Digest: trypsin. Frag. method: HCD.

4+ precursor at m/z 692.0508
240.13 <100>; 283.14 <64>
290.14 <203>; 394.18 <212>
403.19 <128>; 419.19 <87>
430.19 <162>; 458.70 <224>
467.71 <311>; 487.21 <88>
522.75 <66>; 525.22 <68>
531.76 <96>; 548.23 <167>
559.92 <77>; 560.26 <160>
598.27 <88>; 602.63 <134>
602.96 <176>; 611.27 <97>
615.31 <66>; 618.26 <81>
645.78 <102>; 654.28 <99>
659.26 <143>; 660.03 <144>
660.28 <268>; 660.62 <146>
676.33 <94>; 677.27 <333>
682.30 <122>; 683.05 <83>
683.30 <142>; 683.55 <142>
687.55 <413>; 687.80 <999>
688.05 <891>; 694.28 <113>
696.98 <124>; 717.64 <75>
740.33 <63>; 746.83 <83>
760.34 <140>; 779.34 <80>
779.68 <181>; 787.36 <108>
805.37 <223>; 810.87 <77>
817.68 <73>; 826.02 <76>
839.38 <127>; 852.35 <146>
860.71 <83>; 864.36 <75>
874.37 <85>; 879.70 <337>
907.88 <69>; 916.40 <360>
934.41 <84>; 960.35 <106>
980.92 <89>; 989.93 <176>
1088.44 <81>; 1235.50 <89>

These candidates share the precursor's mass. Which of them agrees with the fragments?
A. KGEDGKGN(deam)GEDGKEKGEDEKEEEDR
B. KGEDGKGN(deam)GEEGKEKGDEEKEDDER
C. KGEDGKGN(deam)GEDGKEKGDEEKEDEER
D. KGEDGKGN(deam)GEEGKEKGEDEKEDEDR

A.

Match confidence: 0.90
Peak annotations: 290.14 y2; 394.18 b8++; 403.19 y6++; 419.19 y3; 430.19 b4; 458.70 y7-H2O++; 467.71 y7++; 487.21 b5; 525.22 y8++; 548.23 y4; 559.92 y14+++; 598.27 y15+++; 611.27 b18+++; 615.31 b6; 618.26 y10++; 654.28 b19+++; 659.26 y5-H2O; 660.03 y24++++; 660.28 y17+++; 677.27 y5; 682.30 y11++; 687.55 precursor-H2O++++; 687.80 precursor-NH3++++; 688.05 precursor-NH3++++ isotope; 696.98 b20+++; 717.64 y19+++; 746.83 y12++; 760.34 y20+++; 779.34 y21+++; 779.68 y21+++ isotope; 787.36 b8; 805.37 y6; 810.87 y13++; 817.68 y22+++; 826.02 b23+++; 839.38 y14++; 864.36 b24+++; 879.70 y24+++; 907.88 b18-NH3++; 916.40 b18++; 934.41 y7; 980.92 b19++; 989.93 y17++; 1088.44 b11; 1235.50 y10